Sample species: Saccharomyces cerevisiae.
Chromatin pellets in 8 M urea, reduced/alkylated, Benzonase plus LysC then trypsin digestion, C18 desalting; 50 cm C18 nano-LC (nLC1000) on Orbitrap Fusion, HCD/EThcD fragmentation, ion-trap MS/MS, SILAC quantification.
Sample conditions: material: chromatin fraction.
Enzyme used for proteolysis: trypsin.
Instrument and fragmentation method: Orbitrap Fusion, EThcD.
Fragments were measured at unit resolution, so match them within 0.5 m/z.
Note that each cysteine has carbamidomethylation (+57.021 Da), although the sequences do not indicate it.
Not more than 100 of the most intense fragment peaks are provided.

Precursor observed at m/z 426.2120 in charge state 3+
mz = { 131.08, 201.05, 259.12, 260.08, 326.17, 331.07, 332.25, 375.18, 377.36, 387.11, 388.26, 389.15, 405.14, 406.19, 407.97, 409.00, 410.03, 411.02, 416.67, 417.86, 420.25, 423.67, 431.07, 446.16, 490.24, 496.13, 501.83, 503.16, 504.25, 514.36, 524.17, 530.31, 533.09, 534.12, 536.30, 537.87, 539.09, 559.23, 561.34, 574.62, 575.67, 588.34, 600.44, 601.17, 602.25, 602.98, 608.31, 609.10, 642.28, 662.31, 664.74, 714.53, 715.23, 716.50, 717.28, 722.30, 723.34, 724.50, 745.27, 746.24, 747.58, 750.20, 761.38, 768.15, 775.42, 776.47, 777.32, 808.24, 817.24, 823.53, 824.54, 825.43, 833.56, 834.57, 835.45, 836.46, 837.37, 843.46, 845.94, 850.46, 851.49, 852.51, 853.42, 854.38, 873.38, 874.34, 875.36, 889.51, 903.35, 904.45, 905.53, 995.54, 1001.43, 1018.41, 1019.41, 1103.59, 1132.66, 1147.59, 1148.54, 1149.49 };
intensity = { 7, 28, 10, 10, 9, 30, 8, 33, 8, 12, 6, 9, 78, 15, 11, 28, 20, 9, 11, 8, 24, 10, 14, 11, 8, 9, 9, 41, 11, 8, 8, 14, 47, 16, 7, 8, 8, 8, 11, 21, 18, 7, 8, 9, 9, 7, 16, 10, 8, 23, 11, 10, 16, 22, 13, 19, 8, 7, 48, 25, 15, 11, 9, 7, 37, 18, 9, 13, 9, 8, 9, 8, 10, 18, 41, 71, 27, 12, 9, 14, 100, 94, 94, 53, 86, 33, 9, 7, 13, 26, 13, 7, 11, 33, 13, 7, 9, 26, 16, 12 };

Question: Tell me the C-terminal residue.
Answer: The residue is lysine (K).

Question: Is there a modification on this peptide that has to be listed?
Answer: No, nothing to report.

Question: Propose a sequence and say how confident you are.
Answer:
#1 QMQQELKDEK (confidence 0.99)

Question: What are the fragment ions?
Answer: 131.08 is z(1); 259.12 is y(2)-NH3; 260.08 is z(2) or b(2); 375.18 is z(3); 405.14 is c(3); 503.16 is z(4); 533.09 is c(4); 662.31 is c(5); 745.27 is z(6); 761.38 is y(6); 775.42 is c(6); 873.38 is z(7); 889.51 is y(7); 903.35 is c(7); 1001.43 is z(8); 1018.41 is c(8); 1132.66 is z(9); 1147.59 is c(9)

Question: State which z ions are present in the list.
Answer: z1, z3, z4, z6, z7, z8 and z9.

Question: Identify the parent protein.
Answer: Eisosome protein 1 (EIS1, Q05050), residues 503 to 512.

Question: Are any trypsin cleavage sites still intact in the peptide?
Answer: The peptide has 1, after K7.